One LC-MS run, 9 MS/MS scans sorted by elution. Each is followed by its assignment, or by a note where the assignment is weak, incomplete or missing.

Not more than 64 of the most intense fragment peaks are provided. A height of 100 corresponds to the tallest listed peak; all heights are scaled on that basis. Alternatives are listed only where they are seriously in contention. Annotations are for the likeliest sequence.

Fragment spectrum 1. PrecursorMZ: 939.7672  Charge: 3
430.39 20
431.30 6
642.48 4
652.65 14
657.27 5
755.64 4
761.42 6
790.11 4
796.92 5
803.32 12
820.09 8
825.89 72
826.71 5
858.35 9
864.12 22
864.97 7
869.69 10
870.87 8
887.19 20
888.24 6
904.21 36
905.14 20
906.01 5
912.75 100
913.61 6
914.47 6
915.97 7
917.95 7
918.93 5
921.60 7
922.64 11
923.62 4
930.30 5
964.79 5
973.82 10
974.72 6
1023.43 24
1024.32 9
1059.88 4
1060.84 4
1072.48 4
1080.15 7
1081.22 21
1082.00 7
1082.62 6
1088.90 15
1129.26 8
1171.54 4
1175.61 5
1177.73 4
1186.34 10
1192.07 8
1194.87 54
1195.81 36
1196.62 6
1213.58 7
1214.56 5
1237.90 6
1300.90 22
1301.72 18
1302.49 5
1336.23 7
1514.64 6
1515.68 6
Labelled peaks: 430.39 is y4; 642.48 is y6; 1175.61 is y10; 652.65 is y11(2+); 803.32 is y13(2+); 973.82 is y16(2+); 1081.22 is y18(2+); 1237.90 is y21(2+); 864.12 is y22(3+); 657.27 is b6; 1213.58 is b11; 1514.64 is b13; 1088.90 is b18(2+); 1194.87 is b20(2+); 1300.90 is b22(2+); 1336.23 is b23(2+); 1023.43 is b17-NH3(2+) or b17-H2O(2+); 431.30 is y4 isotope; 1214.56 is b11 isotope; 1515.68 is b13 isotope
Shortlist:
1. IDDPTDSKPEDWDKPEH(cam)IPDPDAK | 45%
2. IDDPTDSKPEDWDKPE(cam)HIPDPDAK | 20%
3. IDDPTDSKPEDWDKPEHIPD(cam)PDAK | 5%

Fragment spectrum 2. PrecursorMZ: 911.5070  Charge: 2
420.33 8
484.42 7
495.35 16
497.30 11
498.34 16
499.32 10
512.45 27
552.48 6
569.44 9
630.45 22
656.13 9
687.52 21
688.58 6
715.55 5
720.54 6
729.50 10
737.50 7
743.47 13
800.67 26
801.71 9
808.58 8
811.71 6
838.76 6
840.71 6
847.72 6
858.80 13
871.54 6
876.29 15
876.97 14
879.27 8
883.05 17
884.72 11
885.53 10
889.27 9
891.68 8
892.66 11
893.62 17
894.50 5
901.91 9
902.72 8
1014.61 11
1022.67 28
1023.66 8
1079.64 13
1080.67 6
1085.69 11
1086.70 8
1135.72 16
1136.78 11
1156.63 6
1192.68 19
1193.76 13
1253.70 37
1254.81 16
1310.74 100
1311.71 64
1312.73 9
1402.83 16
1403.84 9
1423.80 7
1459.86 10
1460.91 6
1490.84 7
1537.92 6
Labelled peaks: 630.45 is y6; 743.47 is y7; 1014.61 is y9; 1085.69 is y10; 1156.63 is y11; 1310.74 is y13; 656.13 is y13(2+); 1423.80 is y14; 1537.92 is y15; 847.72 is y17(2+); 512.45 is b5; 737.50 is b8; 808.58 is b9; 1079.64 is b11; 1192.68 is b12; 1459.86 is b15; 495.35 is b5-NH3; 720.54 is b8-NH3; 484.42 is a5; 1080.67 is b11 isotope; 1086.70 is y10 isotope; 1193.76 is b12 isotope; 1311.71 is y13 isotope; 1460.91 is b15 isotope
Shortlist:
1. KGVNLPGAAVD(cam)LPAVSEK | 45%
2. KGVNLPGAAVDLPAVSE(cam)K | 25%

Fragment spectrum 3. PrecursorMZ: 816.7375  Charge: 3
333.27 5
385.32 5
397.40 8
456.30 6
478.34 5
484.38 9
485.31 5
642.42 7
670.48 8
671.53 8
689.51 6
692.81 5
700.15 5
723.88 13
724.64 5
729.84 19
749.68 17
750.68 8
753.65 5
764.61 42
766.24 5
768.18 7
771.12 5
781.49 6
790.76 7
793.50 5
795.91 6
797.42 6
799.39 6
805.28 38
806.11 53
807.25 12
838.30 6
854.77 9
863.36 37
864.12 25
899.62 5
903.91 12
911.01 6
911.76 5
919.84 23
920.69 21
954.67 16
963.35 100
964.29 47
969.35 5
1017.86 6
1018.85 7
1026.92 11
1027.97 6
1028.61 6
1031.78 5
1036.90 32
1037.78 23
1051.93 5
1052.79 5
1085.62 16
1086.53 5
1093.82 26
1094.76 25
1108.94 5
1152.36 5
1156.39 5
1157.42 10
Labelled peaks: 397.40 is y3; 749.68 is y13(2+); 806.11 is y14(2+); 963.35 is y17(2+); 1036.90 is y18(2+); 1093.82 is y19(2+); 838.30 is b7; 1026.92 is b18(2+); 954.67 is y17-H2O(2+); 863.36 is y15(2+) or b15(2+); 919.84 is b16(2+) or y16(2+)
Shortlist:
1. FNNFSLN(deam)LNTNHGHILVDYSK | 45%
2. FNNFSLNLNTN(deam)HGHILVDYSK | 40%
3. FNNFSLNLN(deam)TNHGHILVDYSK | 5%

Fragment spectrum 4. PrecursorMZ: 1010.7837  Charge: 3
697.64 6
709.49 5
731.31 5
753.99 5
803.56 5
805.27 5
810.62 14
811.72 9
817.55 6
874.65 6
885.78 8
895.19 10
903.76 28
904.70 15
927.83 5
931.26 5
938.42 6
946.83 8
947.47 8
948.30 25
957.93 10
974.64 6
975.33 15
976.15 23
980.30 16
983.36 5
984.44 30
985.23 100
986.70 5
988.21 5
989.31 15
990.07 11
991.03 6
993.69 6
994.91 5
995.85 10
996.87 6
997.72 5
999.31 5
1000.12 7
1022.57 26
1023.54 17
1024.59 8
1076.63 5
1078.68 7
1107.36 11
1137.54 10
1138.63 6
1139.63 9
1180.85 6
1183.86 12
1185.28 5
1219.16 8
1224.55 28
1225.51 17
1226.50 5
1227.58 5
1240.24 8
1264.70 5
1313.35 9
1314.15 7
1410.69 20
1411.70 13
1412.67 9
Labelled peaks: 709.49 is y6; 1022.57 is y9; 1137.54 is y10; 1224.55 is y11; 1410.69 is y12; 1078.68 is y18(2+); 1107.36 is y19(2+); 1180.85 is y20(2+); 1264.70 is y22(2+); 1313.35 is y23(2+); 817.55 is b7; 874.65 is b8; 810.62 is b14(2+); 903.76 is b15(2+); 1023.54 is y9 isotope; 1138.63 is y10 isotope; 1225.51 is y11 isotope; 1411.70 is y12 isotope
Shortlist:
1. FKEPPAFGPM(ox)C(cam)DLLWSDPSEDFGNEK picked at isotope +1 | 85%
Calculated mass: 3028.3259 Da | Explained intensity: 32% | Bond coverage: 10 of 25

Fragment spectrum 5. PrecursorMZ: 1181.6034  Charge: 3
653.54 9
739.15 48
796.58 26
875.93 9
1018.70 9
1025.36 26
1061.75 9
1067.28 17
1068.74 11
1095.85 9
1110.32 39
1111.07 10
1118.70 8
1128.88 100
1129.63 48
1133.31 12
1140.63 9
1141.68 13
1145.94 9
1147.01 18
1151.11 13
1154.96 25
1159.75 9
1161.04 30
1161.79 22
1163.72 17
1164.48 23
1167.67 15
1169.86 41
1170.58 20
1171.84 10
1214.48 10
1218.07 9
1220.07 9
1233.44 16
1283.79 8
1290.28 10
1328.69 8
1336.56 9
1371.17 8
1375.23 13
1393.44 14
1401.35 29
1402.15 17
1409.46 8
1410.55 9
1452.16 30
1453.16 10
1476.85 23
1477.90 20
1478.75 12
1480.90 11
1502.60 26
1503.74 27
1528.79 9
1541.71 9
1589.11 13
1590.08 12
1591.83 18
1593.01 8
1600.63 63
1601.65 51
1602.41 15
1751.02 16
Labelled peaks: 1476.85 is y14; 739.15 is y14(2+); 1591.83 is y15; 796.58 is y15(2+); 1401.35 is y27(2+); 1452.16 is y28(2+); 1502.60 is y29(2+); 1600.63 is y31(2+); 1110.32 is y32(3+); 1477.90 is y14 isotope; 1593.01 is y15 isotope
Shortlist:
1. QSKPVTTPEEIAQVATISAN(deam)GDKDIGNIISDAMK | 55%

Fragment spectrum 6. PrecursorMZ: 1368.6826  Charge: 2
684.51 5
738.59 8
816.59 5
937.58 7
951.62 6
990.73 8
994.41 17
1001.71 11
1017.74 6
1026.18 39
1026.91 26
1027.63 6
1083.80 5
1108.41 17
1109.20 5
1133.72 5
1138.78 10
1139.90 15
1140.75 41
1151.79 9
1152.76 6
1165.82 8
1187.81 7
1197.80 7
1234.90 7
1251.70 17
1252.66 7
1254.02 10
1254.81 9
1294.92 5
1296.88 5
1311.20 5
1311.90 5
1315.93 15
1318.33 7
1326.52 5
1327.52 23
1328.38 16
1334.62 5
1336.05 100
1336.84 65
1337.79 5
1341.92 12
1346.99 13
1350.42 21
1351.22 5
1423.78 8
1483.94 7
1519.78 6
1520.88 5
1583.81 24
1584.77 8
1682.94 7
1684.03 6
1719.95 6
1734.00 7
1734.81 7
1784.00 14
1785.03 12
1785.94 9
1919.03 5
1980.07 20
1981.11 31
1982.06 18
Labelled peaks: 816.59 is y6; 1001.71 is y8; 1138.78 is y9; 1251.70 is y10; 1423.78 is y12; 1583.81 is y13; 1682.94 is y14; 1784.00 is y15; 1980.07 is y17; 990.73 is y17(2+); 1026.18 is y18(2+); 1083.80 is y19(2+); 1197.80 is y21(2+); 684.51 is b6; 951.62 is b9; 1151.79 is b11; 1311.90 is b12; 1483.94 is b14; 1734.00 is b16; 1919.03 is b18; 738.59 is b7-NH3; 1133.72 is b11-H2O; 1152.76 is b11 isotope; 1252.66 is y10 isotope; 1584.77 is y13 isotope; 1684.03 is y14 isotope; 1734.81 is b16 isotope; 1785.03 is y15 isotope
Shortlist:
1. NLLDIDAPVTVC(cam)GDIHGQFFDLM(ox)K picked at isotope +2 | 90%
Calculated mass: 2733.3142 Da | Explained intensity: 33% | Bond coverage: 12 of 23

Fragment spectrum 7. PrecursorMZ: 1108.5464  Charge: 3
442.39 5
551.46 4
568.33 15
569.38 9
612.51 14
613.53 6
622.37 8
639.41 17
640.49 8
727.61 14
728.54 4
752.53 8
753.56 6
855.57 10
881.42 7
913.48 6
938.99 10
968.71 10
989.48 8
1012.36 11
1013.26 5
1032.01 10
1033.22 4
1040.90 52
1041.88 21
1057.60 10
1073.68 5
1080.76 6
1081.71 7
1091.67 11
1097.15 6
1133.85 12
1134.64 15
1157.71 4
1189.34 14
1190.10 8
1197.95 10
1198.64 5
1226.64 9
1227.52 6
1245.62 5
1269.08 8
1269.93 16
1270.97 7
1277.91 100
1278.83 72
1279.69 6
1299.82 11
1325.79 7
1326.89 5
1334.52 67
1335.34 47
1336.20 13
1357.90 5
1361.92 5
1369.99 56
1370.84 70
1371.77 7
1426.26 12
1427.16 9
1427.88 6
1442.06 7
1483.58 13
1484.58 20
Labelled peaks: 442.39 is y4; 612.51 is y6; 727.61 is y7; 855.57 is y8; 968.71 is y9; 1081.71 is y10; 1012.36 is y18(2+); 1040.90 is y19(2+); 1133.85 is y20(2+); 1197.95 is y21(2+); 1277.91 is y22(2+); 1334.52 is y23(2+); 1369.99 is y24(2+); 1426.26 is y25(2+); 1483.58 is y26(2+); 989.48 is y26(3+); 1427.88 is y13-H2O; 568.33 is b6-H2O; 639.41 is b7-H2O; 752.53 is b8-H2O; 613.53 is y6 isotope; 640.49 is b7-H2O isotope; 728.54 is y7 isotope
Shortlist:
1. ETGANLAIC(cam)QWGFDDEANHLLLQN(deam)GLPAVR | 98%
Calculated mass: 3322.6041 Da | Explained intensity: 48% | Bond coverage: 15 of 29

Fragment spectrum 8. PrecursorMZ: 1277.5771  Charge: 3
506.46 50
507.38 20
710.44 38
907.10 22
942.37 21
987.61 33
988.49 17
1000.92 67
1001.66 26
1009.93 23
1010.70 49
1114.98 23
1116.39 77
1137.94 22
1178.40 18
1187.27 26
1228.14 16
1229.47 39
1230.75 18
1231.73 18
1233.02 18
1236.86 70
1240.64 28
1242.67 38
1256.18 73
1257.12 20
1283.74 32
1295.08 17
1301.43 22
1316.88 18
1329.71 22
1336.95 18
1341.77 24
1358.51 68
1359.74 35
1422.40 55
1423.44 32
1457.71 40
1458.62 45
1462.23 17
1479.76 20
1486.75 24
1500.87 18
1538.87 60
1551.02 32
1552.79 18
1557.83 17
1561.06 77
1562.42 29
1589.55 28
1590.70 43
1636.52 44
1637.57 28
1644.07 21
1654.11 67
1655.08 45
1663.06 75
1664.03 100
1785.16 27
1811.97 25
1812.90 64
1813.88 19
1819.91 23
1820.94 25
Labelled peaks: nothing assigned
Shortlist: no confident match

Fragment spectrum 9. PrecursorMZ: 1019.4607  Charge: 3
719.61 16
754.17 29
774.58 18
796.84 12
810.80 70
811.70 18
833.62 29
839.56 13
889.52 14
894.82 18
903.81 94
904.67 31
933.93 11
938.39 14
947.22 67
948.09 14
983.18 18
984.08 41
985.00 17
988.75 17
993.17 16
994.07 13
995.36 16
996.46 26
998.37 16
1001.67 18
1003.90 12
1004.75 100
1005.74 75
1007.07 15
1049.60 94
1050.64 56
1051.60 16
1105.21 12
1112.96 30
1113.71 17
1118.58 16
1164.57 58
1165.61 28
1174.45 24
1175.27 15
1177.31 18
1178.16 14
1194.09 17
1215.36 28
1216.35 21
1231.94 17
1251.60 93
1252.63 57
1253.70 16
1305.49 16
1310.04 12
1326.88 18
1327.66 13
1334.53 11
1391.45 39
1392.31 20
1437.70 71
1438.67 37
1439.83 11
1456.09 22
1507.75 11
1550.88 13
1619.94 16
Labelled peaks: 839.56 is y7; 1049.60 is y9; 1164.57 is y10; 1251.60 is y11; 1437.70 is y12; 719.61 is y12(2+); 1550.88 is y13; 1194.09 is y20(2+); 1326.88 is y23(2+); 833.62 is b7; 1118.58 is b10; 754.17 is b13(2+); 1619.94 is b14; 810.80 is b14(2+); 903.81 is b15(2+); 947.22 is b16(2+); 1004.75 is b17(2+); 1174.45 is b20(2+); 1231.94 is b21(2+); 1305.49 is b22(2+); 1391.45 is y24(2+) or b24(2+); 1050.64 is y9 isotope; 1165.61 is y10 isotope; 1252.63 is y11 isotope; 1438.67 is y12 isotope
Shortlist:
1. FKEPPAYGPMC(cam)DILWSDPLEDFGN(deam)EK | 65%

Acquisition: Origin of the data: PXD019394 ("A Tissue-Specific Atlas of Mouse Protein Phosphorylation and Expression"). The origin of the sample is Mus musculus. Sample details: run type: fraction series; material: brain; extract: whole proteome, in-gel tryptic digest; fraction: 7. The peptides come from proteins digested with trypsin. Recorded with CID fragmentation (instrument: LTQ Orbitrap). Low-resolution MS/MS; allow 0.5 m/z on fragment masses.